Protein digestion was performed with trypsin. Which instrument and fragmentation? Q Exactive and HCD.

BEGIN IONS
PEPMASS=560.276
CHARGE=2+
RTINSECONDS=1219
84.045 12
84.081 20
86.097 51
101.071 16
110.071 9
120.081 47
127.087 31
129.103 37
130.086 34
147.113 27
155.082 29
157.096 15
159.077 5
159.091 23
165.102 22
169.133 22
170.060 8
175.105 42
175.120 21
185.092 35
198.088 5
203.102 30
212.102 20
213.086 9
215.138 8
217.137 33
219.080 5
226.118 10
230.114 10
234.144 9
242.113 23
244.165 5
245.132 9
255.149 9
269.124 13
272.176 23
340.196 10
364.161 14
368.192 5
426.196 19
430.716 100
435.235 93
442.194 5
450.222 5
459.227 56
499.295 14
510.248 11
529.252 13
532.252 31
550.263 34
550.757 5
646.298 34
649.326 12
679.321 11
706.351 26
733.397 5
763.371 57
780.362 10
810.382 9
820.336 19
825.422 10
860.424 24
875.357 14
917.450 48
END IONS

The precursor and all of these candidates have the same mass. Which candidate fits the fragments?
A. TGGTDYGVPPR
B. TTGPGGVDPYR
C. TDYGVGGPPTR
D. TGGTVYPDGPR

Answer: B

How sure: 99%
What each peak is: 127.09 is int(GP-CO); 129.10 is int(GV-CO); 155.08 is int(GP); 157.10 is int(GV); 159.08 is int(TG); 175.11 is a2; 175.12 is y1; 185.09 is b2-H2O; 203.10 is b2; 212.10 is int(GPG); 213.09 is int(DP); 242.11 is b3-H2O; 269.12 is int(GPGG); 426.20 is int(PGGVD); 430.72 is y8²⁺; 435.24 is y3; 450.22 is y9-H2O²⁺; 459.23 is y9²⁺; 532.25 is y4-H2O; 550.26 is y4; 649.33 is y5; 706.35 is y6; 763.37 is y7; 860.42 is y8; 917.45 is y9